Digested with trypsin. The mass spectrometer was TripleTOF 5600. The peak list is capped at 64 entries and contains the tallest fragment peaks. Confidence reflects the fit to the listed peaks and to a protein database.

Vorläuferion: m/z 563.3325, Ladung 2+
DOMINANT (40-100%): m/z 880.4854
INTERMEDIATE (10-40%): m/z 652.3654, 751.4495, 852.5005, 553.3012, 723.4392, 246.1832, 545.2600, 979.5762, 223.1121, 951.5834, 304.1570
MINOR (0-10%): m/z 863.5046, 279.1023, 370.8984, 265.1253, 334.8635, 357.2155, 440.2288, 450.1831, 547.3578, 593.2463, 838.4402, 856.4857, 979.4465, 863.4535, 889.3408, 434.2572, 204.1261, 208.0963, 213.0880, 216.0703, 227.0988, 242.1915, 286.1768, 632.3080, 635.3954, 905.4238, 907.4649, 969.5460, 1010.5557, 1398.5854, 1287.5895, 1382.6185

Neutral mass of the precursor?
(m/z − 1.00728) × 2 = 1124.650 Da.

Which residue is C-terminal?
K, lysine.

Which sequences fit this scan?
  RLPEGVVEVK: 0.99

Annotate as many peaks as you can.
246.1832 = y2, 357.2155 = y3-H2O, 553.3012 = b5, 652.3654 = b6, 751.4495 = b7, 856.4857 = y8, 863.4535 = b8-NH3, 880.4854 = b8, 969.5460 = y9, 979.5762 = b9

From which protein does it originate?
Glyoxylate reductase/hydroxypyruvate reductase (A0A8C7SI36), residues 125 to 134; number of other genes with the same peptide: 2.

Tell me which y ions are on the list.
y2, y8 and y9.